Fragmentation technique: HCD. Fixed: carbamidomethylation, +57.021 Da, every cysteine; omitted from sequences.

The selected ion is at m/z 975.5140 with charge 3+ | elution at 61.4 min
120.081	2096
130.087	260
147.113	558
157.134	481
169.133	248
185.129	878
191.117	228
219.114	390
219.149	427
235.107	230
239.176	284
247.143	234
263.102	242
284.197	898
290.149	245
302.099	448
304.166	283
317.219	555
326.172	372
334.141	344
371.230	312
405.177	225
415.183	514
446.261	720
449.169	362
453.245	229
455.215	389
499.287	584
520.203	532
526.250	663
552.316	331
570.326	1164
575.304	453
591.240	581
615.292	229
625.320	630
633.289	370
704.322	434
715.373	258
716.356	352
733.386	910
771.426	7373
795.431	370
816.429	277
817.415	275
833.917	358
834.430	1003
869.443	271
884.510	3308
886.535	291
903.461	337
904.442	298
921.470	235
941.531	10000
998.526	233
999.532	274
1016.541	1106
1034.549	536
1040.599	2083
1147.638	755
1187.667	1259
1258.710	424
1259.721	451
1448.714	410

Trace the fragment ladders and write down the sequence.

Neutral precursor mass: 2923.520 Da, from m/z 975.5140 at charge 3+.

y-ion series, C-terminus onward, starting at 19.018 (water plus a proton):
y1 147.113: +128.095 = K
y3 317.219: +170.106 = a gap that may be A + V, or G + L/I (this step gives no order)
y4 446.261: +129.042 = E
y5 575.304: +129.043 = E
y7 771.426: +196.122 = a gap that may be P + V (this step gives no order)
y8 884.510: +113.084 = L/I
y9 941.531: +57.021 = G
y10 1040.599: +99.068 = V
y11 1187.667: +147.068 = F
y12 1258.710: +71.043 = A
What remains between the final y ion and the whole peptide (MH+)? 1665.82 = a gap, not read here

b fragments, read from the N-terminus, starting with one proton (1.007):
b2 185.129: +184.122 = a gap that may be A + L/I (this step gives no order)
b3 284.197: +99.068 = V
b4 371.230: +87.033 = S
b5 499.287: +128.057 = Q
b6 570.326: +71.039 = A
b7 733.386: +163.060 = Y
b8 834.430: +101.044 = T
b9 921.470: +87.040 = S
b10 1034.549: +113.079 = L/I
b11 1147.638: +113.089 = L/I

Between the cleavages of b 1147.638 and y 1258.710, by the precursor mass: 519.19 = a gap, not read here

Combined: (184.122 Da)VSQAYTSLL(519.19 Da)AFVGL(196.122 Da)EE(170.106 Da)K. These steps give only the mass of each gap. Leu and Ile weigh the same, so both are written L.

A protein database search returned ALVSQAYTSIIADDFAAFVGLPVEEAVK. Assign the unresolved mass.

AL accounts for the 184.122 gap (calc. 184.121).
ADDFA accounts for the 519.19 gap (calc. 519.197).
PV accounts for the 196.122 gap (calc. 196.121).
AV accounts for the 170.106 gap (calc. 170.106).
Peptide mass: 2923.522 Da (calculated).

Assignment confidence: confident
Marked peaks: 941.531 [y9], 771.426 [y7], 884.510 [y8], 120.081 [immonium F], 1040.599 [y10], 1187.667 [y11], 570.326 [b6], 1016.541 [b10-H2O], 834.430 [b8], 733.386 [b7], 284.197 [b3], 185.129 [b2], 1147.638 [b11], 446.261 [y4], 526.250 [int PVEEA], 625.320 [int PVEEAV], 499.287 [b5], 147.113 [y1], 317.219 [y3], 1034.549 [b10], 415.183 [int IADD], 157.134 [a2], 575.304 [y5], 1259.721 [y12 isotope], 302.099 [int ADD], 219.149 [int FV-CO], 1258.710 [y12], 219.114 [int FA], 455.215 [int PVEE], 326.172 [int PVE], 449.169 [int ADDF], 716.356 [b7-NH3], 334.141 [int DFA], 903.461 [b9-H2O], 552.316 [b6-H2O], 371.230 [b4], 904.442 [b9-NH3], 304.166 [int FVG], 816.429 [b8-H2O], 817.415 [b8-NH3], 130.087 [y1-NH3], 715.373 [b7-H2O], 290.149 [int FAA], 263.102 [int DF], 921.470 [b9], 247.143 [int FV], 235.107 [int AY], 191.117 [int FA-CO], 405.177 [int DFAA]